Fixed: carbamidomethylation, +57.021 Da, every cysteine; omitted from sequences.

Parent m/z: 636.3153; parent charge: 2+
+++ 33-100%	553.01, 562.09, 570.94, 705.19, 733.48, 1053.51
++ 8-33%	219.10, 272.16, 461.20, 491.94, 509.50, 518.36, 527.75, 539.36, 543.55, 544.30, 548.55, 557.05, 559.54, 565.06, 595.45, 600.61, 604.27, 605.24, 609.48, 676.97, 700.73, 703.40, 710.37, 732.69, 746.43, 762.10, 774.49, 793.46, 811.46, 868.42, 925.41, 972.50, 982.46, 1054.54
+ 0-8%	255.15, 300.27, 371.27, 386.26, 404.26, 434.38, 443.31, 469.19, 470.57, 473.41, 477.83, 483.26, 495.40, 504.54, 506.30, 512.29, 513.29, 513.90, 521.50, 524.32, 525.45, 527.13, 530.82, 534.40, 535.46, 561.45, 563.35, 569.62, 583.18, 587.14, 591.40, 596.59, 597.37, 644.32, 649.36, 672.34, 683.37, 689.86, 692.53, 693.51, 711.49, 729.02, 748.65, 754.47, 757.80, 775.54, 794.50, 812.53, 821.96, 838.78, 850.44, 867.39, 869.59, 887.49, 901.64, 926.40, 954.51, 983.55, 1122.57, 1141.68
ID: DALSHVSTGGGASL
ID confidence: near certain, 99%
Mods: none
Calculated mass: 1270.6153 Da
Bonds covered: 11 of 13
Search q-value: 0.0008
Protein: Phosphoglycerate kinase (pgk1, O60101)
Residues: 384-397
Specificity: one end was not made by the enzyme
Assigned peaks: 219.10 = y2+ +SL | 404.26 = y5+ +GGA | 461.20 = y6+ +G | 649.36 = y8+ +ST | 972.50 = y11+ +SHV | 543.55 = y12++ +L | 300.27 = b3+ +DAL | 524.32 = b5+ +SH | 710.37 = b7+ +VS | 811.46 = b8+ +T | 868.42 = b9+ +G | 925.41 = b10+ +G | 982.46 = b11+ +G | 491.94 = b11++ | 1053.51 = b12+ +A | 570.94 = b13++ +S | 386.26 = y5-H2O+ | 544.30 = y7-H2O+ | 867.39 = y10-H2O+ | 506.30 = b5-H2O+ | 793.46 = b8-H2O+ | 850.44 = b9-H2O+ | 1122.57 = b13-H2O+ | 272.16 = a3+ or y3-H2O+ | 711.49 = b7+ isotope | 794.50 = b8-H2O+ isotope | 812.53 = b8+ isotope | 869.59 = b9+ isotope | 926.40 = b10+ isotope | 983.55 = b11+ isotope | 1054.54 = b12+ isotope

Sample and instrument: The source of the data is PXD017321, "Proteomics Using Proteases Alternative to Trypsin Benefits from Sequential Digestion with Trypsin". The sample originates from Schizosaccharomyces pombe OY26. The sample: strain: oy26; material: whole cell lysate; extract: in-gel digest with AspN. Proteolysis was carried out with Asp-N. Instrument: LTQ Orbitrap Elite; fragmentation: CID. The fragment scans are low resolution (about ±0.5 m/z).